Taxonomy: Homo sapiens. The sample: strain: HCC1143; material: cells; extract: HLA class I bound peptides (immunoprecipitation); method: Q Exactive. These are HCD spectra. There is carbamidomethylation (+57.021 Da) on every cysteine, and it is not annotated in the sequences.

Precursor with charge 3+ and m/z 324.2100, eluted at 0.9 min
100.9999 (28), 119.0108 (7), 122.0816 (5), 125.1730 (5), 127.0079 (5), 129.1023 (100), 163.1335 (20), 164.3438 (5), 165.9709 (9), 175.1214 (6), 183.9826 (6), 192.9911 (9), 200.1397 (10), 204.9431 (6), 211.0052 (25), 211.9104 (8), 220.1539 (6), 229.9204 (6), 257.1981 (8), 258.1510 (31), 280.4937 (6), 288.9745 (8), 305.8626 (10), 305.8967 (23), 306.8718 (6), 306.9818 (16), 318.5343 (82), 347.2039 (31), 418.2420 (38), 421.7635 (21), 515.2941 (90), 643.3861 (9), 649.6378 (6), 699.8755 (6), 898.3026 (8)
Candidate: KAKKPAATR
Match probability: 99%
Mods: none | Theoretical neutral mass: 969.6083 Da | Mass error: -0.2 ppm | Explained intensity: 50% | Precursor neutral mass: 969.608 Da
Peak annotations:
100.9999 28 none
119.0108 7 none
122.0816 5 none
125.1730 5 none
127.0079 5 none
129.1023 100 none
163.1335 20 none
164.3438 5 none
165.9709 9 none
175.1214 6 y1
183.9826 6 none
192.9911 9 none
200.1397 10 b2
204.9431 6 none
211.0052 25 none
211.9104 8 none
220.1539 6 b4-NH3 2+
229.9204 6 none
257.1981 8 KK internal
258.1510 31 y5 2+
280.4937 6 none
288.9745 8 none
305.8626 10 none
305.8967 23 none
306.8718 6 none
306.9818 16 none
318.5343 82 precursor-NH3 3+
347.2039 31 y3
418.2420 38 y4
421.7635 21 y8 2+
515.2941 90 y5
643.3861 9 y6
649.6378 6 none
699.8755 6 none
898.3026 8 none